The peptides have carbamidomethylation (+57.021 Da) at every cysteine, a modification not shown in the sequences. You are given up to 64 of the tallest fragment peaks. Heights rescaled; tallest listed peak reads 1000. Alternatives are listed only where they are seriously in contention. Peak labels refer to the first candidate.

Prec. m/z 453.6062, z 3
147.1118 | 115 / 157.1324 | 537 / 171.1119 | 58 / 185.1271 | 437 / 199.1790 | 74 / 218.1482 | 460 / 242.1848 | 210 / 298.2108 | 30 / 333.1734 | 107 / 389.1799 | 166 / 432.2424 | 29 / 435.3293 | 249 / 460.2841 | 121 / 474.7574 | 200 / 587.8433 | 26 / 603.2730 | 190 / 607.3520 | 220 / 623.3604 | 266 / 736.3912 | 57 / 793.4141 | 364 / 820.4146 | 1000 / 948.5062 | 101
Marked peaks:
y(1) +K 147.11
y(2) +A 218.15
y(3) +N(+0.98) 333.17
y(4) +V 432.24
y(7) +PYQ 820.41
y(8) +K 948.51
y(8)++ 474.76
y(10)++ +LL 587.84
y(11)++ +A 623.36
b(2) +IA 185.13
b(3) +L 298.21
a(2) 157.13
int(LK) 242.18
int(PYQ) 389.18
int(PYQVN(+0.98)) 603.27
Putative peptide: IALLKPYQVN(+0.98)AK
Chance of being right: 99%
Modifications: deamidation on N10
Elemental formula: C64H107N15O17
Precursor mass error: -0.1 ppm
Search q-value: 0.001
Observed mass: 1357.797 Da
Order not shown by the fragments: P6-Q8

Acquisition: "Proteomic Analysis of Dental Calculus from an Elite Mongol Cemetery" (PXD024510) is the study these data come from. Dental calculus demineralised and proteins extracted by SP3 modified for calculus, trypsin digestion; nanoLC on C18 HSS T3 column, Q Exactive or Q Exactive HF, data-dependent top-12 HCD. Sample conditions: organism: Homo sapiens; material: dental calculus (archaeological); extract: SP3 protein extraction, trypsin digest. The digestion used trypsin.